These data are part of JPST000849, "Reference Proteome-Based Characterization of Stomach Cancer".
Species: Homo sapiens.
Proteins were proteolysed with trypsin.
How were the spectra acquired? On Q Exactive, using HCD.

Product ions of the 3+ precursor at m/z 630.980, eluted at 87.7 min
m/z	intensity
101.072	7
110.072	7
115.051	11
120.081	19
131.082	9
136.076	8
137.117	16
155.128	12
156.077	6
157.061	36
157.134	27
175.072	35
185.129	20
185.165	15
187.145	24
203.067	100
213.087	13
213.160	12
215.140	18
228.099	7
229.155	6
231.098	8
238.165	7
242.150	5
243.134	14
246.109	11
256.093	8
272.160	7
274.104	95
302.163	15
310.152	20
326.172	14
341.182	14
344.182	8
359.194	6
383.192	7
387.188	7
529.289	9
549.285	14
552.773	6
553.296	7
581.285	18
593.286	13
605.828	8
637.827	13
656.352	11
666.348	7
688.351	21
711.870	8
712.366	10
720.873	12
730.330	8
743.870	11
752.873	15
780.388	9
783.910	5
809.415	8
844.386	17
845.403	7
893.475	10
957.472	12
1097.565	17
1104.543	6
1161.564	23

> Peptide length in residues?
It contains 16 residues.

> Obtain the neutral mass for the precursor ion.
Result 1889.918 Da; calc: (m/z − 1.00728) × 3.

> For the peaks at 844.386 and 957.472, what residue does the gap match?
Taking the difference yields 113.086, in agreement with leucine or isoleucine (L/I), residue mass 113.084.

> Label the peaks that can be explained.
155.13 [y1], 302.16 [y2], 593.29 [y4], 844.39 [y6], 957.47 [y7], 1104.54 [y8], 552.77 [y8++], 581.29 [y9++], 637.83 [y10++], 688.35 [y11++], 752.87 [y12++], 809.42 [y13++], 203.07 [b2], 274.10 [b3], 387.19 [b4], 137.12 [y1-H2O], 238.17 [y2-CH4SO], 529.29 [y4-CH4SO], 666.35 [y5-CH4SO], 780.39 [y6-CH4SO], 893.48 [y7-CH4SO], 1097.57 [y9-CH4SO], 549.29 [y9-CH4SO++], 605.83 [y10-CH4SO++], 656.35 [y11-CH4SO++], 720.87 [y12-CH4SO++], 743.87 [y12-H2O++], 256.09 [b3-H2O], 175.07 [a2], 246.11 [a3], 359.19 [a4], 157.13 [internal AL-CO], 185.13 [internal AL], 187.15 [internal TL-CO], 213.09 [internal ET-H2O], 215.14 [internal TL], 231.10 [internal ET], 243.13 [internal LE], 272.16 [internal TLG], 326.17 [internal LET-H2O], 344.18 [internal LET], 101.07 [Q immonium], 110.07 [H immonium], 120.08 [F immonium], 136.08 [Y immonium]

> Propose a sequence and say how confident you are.
SDALETLGFLNHYQM(ox)K(+8), 99%

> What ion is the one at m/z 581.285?
Peak m/z 581.285 -> y9++: the last 9 residues (GFLNHYQMK), charge 2+.

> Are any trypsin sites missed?
None were missed.

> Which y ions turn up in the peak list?
y1, y2, y4, y6, y7, y8, y9, y10, y11, y12 and y13.

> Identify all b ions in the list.
b2, b3 and b4.